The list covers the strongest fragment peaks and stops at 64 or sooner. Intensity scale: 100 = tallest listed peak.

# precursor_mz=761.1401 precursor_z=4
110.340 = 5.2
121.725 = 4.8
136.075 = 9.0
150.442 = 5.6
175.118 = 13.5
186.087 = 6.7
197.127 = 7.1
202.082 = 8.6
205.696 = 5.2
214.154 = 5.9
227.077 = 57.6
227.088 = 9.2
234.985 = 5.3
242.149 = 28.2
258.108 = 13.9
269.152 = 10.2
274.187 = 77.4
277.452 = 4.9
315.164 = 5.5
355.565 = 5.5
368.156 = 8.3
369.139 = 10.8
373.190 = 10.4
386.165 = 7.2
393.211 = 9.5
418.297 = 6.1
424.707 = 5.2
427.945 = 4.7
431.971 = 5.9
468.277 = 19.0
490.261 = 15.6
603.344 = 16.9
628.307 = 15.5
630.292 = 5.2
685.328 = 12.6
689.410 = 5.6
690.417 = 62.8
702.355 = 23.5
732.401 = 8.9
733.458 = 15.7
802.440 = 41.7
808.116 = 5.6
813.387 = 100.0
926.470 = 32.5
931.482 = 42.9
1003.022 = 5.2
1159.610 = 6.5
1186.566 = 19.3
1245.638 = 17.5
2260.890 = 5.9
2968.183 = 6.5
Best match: [TMTpro]-YC[Carbamidomethyl]GQLQMIQEQISNLEAQITDVR
Probability: 99%
Not ruled out: none close
Modifications: a TMTpro tag on the N-terminus and carbamidomethylation on C2
Calculated mass: 3040.5282 Da
Precursor error: +1.0 ppm
Intensity explained: 62%
Cleavages seen: 12 of 22
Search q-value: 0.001
Source protein: Keratin, type I cytoskeletal 9 (KRT9, P35527)
Position in protein: 405-427
Taxon: Homo sapiens
Observed mass: 3040.531 Da
Residues the ladder does not order: Q6-I12, S13-L15, A17-Q18, T20-D21
Peak identities: 813.387 (b4), 274.187 (y2), 931.482 (y8), 802.440 (y7), 926.470 (b5), 242.149 (int. QL), 468.277 (b1), 1245.638 (y11), 603.344 (y5), 490.261 (y4), 628.307 (b2), 258.108 (int. QE), 175.118 (y1), 685.328 (b3), 373.190 (int. LQM), 393.211 (y7-NH3^2+), 136.075 (immonium Y), 202.082 (int. SN), 368.156 (int. QEQ-H2O), 386.165 (int. QEQ), 186.087 (int. GQ), 214.154 (int. QL-CO), 315.164 (int. ISN)

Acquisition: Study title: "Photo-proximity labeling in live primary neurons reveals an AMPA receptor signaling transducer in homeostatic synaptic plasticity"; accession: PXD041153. Biological source: Rattus norvegicus. Photo-proximity labeling with antibody-conjugated flavin photocatalysts was used in live primary rat neurons to biotinylate and recover proteins near the GluA1 subunit of AMPA receptors. Enriched proteins were quantified by TMT multiplexed proteomics to find interactors, leading to a calcium sensor involved in homeostatic plasticity. Conditions of this sample: material: primary neurons. The proteins underwent trypsin digestion. Tandem mass spectra were obtained on Orbitrap Exploris 480. Note that fragments of known charge are reported as if singly charged.